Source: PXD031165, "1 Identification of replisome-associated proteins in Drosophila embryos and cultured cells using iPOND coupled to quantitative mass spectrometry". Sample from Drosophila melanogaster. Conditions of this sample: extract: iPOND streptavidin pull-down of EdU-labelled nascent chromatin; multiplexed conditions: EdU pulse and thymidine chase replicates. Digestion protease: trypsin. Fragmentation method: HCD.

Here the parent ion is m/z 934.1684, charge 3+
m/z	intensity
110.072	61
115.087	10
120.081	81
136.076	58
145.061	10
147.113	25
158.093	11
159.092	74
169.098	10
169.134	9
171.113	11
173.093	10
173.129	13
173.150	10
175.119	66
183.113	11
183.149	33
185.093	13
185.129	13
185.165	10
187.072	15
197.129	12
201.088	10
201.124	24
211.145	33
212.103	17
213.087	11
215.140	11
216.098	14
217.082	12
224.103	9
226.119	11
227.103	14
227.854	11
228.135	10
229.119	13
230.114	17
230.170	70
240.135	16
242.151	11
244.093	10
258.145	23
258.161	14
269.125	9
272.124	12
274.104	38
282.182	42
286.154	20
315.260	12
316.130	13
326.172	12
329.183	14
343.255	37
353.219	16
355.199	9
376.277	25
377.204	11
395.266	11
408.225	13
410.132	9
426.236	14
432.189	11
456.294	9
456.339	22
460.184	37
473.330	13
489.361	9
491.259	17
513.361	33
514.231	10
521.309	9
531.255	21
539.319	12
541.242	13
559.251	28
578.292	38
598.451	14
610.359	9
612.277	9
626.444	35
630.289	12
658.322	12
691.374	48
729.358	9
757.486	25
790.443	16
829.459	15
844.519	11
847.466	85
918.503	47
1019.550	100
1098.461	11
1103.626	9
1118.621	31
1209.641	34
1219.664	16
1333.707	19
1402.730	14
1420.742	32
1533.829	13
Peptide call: SGEWVVALGSPLALSNTVTAGVISSTQR (99%)
Elemental formula: C122H202N34O41
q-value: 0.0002
Organism: Drosophila melanogaster
Identified fragments:
145.061 → b2
158.093 → y1-NH3
159.092 → W immonium
175.119 → y1
212.103 → internal TAG-H2O
228.135 → internal AGV
230.114 → internal TAG
240.135 → internal LGS-H2O
242.151 → internal ALG
258.145 → internal LGS
274.104 → b3
282.182 → internal PLA
286.154 → y2-NH3
329.183 → internal ALGS
355.199 → internal LGSP
395.266 → internal PLAL
432.189 → a4
460.184 → b4
491.259 → y4
531.255 → a5
541.242 → b5-H2O
559.251 → b5
578.292 → y5
658.322 → b6
691.374 → y6
729.358 → b7
790.443 → y7
829.459 → y8-H2O
847.466 → y8
918.503 → y9
1019.550 → y10
1118.621 → y11
1219.664 → y12
1333.707 → y13
1402.730 → y14-H2O
1420.742 → y14
1533.829 → y15